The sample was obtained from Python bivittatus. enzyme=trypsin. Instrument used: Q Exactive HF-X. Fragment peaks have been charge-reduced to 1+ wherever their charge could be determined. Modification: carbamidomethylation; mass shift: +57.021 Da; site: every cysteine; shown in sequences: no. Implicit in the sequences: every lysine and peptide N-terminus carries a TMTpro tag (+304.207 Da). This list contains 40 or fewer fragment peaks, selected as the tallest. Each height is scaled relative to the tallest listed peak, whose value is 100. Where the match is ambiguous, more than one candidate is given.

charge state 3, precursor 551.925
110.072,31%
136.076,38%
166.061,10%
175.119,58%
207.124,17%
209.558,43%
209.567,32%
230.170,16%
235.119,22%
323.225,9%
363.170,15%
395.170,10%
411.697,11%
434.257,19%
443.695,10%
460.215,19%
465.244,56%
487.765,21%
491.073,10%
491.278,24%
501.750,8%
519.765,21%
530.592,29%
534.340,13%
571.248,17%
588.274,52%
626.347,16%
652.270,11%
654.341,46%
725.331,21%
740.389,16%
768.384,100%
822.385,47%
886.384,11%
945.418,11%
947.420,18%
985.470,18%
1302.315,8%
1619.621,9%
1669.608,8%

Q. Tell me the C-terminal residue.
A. Arginine, symbol R.

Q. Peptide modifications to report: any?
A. Yes, it bears oxidation on M8.

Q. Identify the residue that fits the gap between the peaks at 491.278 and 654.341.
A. The residue mass of tyrosine (Y) is 163.063, which matches the gap of 163.063.

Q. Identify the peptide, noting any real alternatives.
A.
- EGYNPHQM[Oxidation]SDR, very strong, 99%

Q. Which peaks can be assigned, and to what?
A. {"768.384": "b(4)+", "175.119": "y(1)+", "588.274": "y(5)-CH4SO+", "822.385": "y(7)-CH4SO+", "654.341": "b(3)+", "136.076": "immonium Y", "110.072": "immonium H", "530.592": "precursor-CH4SO+++", "491.278": "b(2)+", "235.119": "internal PH", "725.331": "y(6)-CH4SO+", "460.215": "y(4)-CH4SO+", "434.257": "b(1)+", "985.470": "b(6)-NH3+", "207.124": "internal PH-CO", "740.389": "a(4)+", "626.347": "a(3)+", "363.170": "y(6)-CH4SO++", "652.270": "y(5)+", "411.697": "y(7)-CH4SO++", "886.384": "y(7)+", "395.170": "y(6)++", "443.695": "y(7)++", "501.750": "b(6)++"}